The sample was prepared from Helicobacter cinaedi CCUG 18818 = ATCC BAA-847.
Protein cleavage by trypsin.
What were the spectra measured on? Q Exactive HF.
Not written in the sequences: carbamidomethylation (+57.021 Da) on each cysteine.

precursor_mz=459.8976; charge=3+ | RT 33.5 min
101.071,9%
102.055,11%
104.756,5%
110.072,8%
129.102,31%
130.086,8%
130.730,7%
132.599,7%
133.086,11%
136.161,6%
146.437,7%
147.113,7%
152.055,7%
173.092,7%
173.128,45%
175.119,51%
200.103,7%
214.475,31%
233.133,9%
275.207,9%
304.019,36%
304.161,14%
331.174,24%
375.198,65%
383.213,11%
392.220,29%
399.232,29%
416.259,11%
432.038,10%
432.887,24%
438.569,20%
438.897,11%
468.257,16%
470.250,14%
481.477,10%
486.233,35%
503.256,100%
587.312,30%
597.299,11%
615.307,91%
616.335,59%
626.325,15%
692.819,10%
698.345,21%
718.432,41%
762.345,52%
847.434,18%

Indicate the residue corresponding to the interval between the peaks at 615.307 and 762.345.
A difference of 147.038 is observed; it matches methionine (M) with oxidation, residue mass 147.035.

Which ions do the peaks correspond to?
  101.071 immonium Q
  102.055 immonium E
  175.119 y1
  200.103 internal QA
  304.161 y2
  375.198 y3
  399.232 b3
  468.257 b4-H2O
  486.233 y4-NH3
  503.256 y4
  587.312 a5
  597.299 b5-H2O
  615.307 b5
  616.335 y5
  698.345 b6-CH4SO
  762.345 b6

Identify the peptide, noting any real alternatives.
RLESEM[Oxidation]IQAER
How sure: firm
Also possible: none

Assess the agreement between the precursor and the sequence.
A theoretical m/z of 459.8979 puts the error at -0.6 ppm.

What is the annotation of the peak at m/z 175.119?
Assignment for m/z 175.119: y1, i.e. the last residue (R), charge 1+.

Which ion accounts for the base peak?
The peak at m/z 503.256 is assigned to y4, which represents the last 4 residues (QAER), charge 1+.

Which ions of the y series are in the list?
y1, y2, y3, y4 and y5.